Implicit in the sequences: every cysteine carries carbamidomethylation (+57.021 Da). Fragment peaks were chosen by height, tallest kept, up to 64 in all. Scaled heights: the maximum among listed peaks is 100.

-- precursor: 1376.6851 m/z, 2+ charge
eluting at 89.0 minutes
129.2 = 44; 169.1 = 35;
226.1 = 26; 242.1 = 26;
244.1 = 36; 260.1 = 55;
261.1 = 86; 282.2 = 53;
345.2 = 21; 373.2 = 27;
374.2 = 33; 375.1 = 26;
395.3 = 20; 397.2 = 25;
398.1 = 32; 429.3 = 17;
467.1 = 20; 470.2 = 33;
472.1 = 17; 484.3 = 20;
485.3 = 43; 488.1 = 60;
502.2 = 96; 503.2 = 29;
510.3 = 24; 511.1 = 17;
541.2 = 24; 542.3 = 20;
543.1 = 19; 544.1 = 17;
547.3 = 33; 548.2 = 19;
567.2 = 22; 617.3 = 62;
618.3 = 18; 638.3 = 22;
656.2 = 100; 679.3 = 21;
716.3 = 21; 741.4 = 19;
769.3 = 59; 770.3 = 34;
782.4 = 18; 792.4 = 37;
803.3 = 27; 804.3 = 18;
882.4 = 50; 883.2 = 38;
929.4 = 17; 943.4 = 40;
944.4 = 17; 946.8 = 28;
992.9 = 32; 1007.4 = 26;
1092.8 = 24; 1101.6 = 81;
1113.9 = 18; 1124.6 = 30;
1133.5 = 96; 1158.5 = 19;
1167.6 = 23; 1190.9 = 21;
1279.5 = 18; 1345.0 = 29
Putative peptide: SGDIDPAIIFHLHDTLGM[Oxidation]SVDQINK (99%)
Calculated mass: 2751.3538 Da
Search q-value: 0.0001
Residues whose order the peaks leave open: S1-D3, P6-A7, F10-L12, H13-L16, G17-M18, N24-K25
Annotation: {"261.1": "y2 +NK", "374.2": "y3 +I", "502.2": "y4 +Q", "617.3": "y5 +D", "716.3": "y6 +V", "803.3": "y7 +S", "1007.4": "y9 +GM[Oxidation]", "992.9": "y17++", "1133.5": "y20++ +PAI", "260.1": "b3 +SGD", "373.2": "b4 +I", "488.1": "b5 +D", "656.2": "b7 +PA", "769.3": "b8 +I", "882.4": "b9 +I", "1279.5": "b12 +FHL", "244.1": "y2-NH3", "484.3": "y4-H2O", "242.1": "b3-H2O", "470.2": "b5-H2O", "567.2": "b6-H2O", "638.3": "b7-H2O", "345.2": "a4", "741.4": "a8", "503.2": "y4 M+1", "618.3": "y5 M+1", "770.3": "b8 M+1", "804.3": "y7 M+1"}

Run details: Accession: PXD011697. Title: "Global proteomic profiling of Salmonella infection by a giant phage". Taxonomy: Salmonella phage SPN3US. Conditions of this sample: material: cells; medium: M9CA medium with glucose. Proteins were digested with trypsin. Instrument = Orbitrap Fusion Lumos. Fragment masses are of low resolution, good to about 0.5 m/z.